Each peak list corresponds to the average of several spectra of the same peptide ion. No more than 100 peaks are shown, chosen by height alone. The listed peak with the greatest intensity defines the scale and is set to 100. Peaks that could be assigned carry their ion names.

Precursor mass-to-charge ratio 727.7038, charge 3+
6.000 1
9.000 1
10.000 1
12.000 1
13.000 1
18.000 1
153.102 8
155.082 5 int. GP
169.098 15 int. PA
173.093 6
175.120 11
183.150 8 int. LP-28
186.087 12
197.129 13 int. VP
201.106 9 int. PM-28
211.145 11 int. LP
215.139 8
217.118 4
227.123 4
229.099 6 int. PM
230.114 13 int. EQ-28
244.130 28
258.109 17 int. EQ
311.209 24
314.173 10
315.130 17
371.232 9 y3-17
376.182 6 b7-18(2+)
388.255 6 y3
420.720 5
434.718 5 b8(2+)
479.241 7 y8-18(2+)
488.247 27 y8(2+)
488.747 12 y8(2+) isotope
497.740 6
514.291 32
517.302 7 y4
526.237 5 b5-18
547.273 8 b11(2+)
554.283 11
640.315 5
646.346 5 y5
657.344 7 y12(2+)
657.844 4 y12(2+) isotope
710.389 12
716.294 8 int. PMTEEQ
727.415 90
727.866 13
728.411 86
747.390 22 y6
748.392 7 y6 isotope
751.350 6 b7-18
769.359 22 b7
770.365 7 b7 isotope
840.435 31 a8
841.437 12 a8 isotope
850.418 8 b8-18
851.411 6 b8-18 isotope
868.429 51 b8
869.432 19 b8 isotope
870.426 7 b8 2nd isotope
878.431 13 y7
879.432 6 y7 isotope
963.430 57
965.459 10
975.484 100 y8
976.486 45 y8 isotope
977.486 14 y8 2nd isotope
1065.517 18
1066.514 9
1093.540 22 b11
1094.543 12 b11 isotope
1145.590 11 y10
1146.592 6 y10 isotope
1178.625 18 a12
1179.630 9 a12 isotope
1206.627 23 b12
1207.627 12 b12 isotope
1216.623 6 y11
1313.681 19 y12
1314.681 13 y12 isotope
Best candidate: ENSRGPQVPAGLPMTEEQLK
Match confidence: 99%
Theoretical neutral mass: 2180.0896 Da
Explained intensity: 60%
Cleavages seen: 11 of 19
Protein match: Ribosomal RNA small subunit methyltransferase H (rsmH, P60390)
Position in protein: 255-274

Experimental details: Source organism: Escherichia coli. The spectra were recorded with HCD fragmentation.